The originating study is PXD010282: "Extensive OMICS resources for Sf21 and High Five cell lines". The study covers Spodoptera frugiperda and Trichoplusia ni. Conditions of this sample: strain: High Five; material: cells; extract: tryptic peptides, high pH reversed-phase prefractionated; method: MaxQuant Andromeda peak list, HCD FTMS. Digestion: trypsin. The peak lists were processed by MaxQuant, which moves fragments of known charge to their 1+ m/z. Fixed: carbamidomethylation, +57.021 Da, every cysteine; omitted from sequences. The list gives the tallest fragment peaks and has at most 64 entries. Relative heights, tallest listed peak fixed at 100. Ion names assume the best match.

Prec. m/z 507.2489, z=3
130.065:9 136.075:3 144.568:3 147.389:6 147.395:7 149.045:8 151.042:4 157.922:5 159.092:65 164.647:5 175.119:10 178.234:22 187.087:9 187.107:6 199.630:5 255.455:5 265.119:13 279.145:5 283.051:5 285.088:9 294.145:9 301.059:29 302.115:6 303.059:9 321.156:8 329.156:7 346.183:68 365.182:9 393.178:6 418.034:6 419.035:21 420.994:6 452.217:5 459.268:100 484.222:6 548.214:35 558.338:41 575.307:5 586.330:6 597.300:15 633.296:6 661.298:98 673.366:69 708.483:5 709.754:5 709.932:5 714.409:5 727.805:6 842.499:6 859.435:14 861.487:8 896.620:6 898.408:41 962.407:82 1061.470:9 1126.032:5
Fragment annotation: W immonium 159.092; y1 175.119; int(WD) 302.115; y3-17 329.156; y3 346.183; y4 459.268; b4 548.214; y5 558.338; b5-64 597.300; b5 661.298; y6 673.366; y7 859.435; b7-64 898.408; b7 962.407; b8 1061.470
Peptide: RM[Oxidation]DELWDVIGNR
Reliability: 0.99
Formula: C64H102N20O21S
Monoisotopic mass: 1518.7249 Da
Mass error: -0.0 ppm
Explained intensity: 68%
From protein: NADPH--cytochrome P450 reductase (LOC113507001, A0A7E5WXT0)
Position in protein: 621-632
Species: Trichoplusia ni
Observed mass: 1518.725 Da